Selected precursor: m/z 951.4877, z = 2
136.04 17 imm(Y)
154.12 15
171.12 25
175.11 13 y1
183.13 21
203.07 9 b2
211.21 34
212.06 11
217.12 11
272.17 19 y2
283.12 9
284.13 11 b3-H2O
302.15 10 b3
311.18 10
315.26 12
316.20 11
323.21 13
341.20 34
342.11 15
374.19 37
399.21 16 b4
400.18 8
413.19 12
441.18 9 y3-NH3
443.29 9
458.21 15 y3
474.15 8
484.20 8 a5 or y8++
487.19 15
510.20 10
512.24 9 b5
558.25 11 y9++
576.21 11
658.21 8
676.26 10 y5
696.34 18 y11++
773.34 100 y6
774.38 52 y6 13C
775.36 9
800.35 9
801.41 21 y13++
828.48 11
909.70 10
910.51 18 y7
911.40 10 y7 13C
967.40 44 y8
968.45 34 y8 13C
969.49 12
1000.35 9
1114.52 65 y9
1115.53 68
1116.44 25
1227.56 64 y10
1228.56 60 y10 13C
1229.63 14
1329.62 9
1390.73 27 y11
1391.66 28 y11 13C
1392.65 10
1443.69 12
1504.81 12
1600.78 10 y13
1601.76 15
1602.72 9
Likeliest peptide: SDVPLYLFGHPAFWPR
ID confidence: confident
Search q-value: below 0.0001; Taxon: Trichodesmium erythraeum; Neutral mass: 1900.961 Da; Order taken from the database: S1-D2, A12-F13

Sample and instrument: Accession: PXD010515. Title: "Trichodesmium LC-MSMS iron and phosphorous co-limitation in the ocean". Taxon: Trichodesmium erythraeum IMS101. Trichodesmium erythraeum IMS101 was grown under replete, iron-limited, phosphorus-limited and Fe/P co-limited conditions. Cell lines had been selected under 380 or 750 ppm CO2 for about 7 years. The study compares label-free proteomes across nutrient and CO2 treatments with three biological replicates each. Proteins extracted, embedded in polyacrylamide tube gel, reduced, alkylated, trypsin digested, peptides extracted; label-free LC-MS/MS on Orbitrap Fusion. Sample conditions: strain: IMS101. The protease used was trypsin. Spectra were acquired on Orbitrap Fusion. The fragment scans are low resolution (about ±0.5 m/z).